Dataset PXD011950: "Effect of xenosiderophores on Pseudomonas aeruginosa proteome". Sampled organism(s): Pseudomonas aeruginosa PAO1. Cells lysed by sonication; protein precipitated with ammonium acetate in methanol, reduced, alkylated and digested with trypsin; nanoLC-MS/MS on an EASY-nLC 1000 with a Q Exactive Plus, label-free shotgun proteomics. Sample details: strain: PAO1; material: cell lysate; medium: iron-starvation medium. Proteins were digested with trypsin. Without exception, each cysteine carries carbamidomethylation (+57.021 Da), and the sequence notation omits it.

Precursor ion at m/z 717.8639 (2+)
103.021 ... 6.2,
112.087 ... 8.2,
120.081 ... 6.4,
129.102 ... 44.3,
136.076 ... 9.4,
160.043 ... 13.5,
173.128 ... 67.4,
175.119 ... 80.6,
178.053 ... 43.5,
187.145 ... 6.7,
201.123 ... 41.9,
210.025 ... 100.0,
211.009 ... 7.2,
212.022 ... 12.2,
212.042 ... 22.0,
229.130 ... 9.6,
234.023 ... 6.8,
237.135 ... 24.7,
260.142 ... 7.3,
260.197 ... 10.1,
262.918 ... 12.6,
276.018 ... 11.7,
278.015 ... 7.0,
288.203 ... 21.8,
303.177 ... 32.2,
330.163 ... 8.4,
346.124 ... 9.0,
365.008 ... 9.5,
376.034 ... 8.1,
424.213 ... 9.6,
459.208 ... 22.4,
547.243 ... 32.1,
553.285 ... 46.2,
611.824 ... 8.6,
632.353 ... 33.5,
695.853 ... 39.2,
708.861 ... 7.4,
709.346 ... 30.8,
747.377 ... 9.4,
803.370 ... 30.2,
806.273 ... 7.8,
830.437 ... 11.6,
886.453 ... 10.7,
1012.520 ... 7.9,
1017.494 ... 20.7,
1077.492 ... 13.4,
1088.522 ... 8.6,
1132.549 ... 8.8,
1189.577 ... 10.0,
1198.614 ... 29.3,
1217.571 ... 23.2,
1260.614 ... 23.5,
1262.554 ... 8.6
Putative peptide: TVEAMRDICIAR [99%]
Theoretical neutral mass: 1433.7119 Da; Precursor mass error: +0.9 ppm; Explained intensity: 43%; Backbone bonds with an ion: 6 of 11; Protein: Fructose-bisphosphate aldolase (fba, Q9I5Y1); Protein's organism: Pseudomonas aeruginosa; Measured neutral mass: 1433.713 Da; Residues whose order the peaks leave open: T1-V2, A4-R6, I8-I10
Peaks accounted for: 175.119: y1 | 632.353: y5 | 747.377: y6 | 553.285: y9^2+ | 201.123: b2 | 330.163: b3 | 803.370: b7 | 1189.577: b10 | 1260.614: b11 | 229.130: y2-17 | 886.453: y7-17 | 1017.494: y8-17 | 1088.522: y9-17 | 1217.571: y10-17 | 173.128: a2 | 708.861: prec-18^2+ | 709.346: prec-17^2+ | 112.087: Imm-R-17